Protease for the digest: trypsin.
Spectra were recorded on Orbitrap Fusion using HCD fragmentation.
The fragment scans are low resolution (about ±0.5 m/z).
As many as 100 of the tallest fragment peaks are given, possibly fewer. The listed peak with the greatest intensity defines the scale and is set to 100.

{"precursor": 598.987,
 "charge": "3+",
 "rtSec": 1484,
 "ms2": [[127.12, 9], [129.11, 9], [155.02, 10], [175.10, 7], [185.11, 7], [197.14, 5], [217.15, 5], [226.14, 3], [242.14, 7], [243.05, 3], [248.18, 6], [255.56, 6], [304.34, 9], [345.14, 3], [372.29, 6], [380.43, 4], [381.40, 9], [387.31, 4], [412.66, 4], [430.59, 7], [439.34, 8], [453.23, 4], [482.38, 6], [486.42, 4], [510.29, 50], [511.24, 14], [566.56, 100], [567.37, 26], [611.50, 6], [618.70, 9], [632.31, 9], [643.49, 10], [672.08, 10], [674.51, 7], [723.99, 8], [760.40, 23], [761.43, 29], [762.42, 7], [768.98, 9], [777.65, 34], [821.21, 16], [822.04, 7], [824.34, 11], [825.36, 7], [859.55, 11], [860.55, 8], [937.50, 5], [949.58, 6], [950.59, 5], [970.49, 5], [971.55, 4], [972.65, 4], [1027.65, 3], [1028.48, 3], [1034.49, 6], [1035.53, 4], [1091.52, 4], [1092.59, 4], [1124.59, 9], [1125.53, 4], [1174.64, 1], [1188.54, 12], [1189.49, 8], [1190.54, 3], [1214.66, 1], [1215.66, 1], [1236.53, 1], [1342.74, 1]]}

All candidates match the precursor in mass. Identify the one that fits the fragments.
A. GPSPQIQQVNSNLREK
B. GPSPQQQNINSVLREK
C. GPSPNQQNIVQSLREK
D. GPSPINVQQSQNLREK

C
Ion matches (b and y): 9 for A, 7 for B, 17 for C and 8 for D.

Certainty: confident, 99%
Peak annotations: 127.12: a2 | 129.11: y1-H2O | 155.02: b2 | 242.14: b3 | 453.23: b5 | 632.31: y5 | 672.08: y11²⁺ | 760.40: y6 | 777.65: y13²⁺ | 821.21: y14²⁺ | 859.55: y7 | 860.55: y7 M+1 | 1214.66: y10 | 1342.74: y11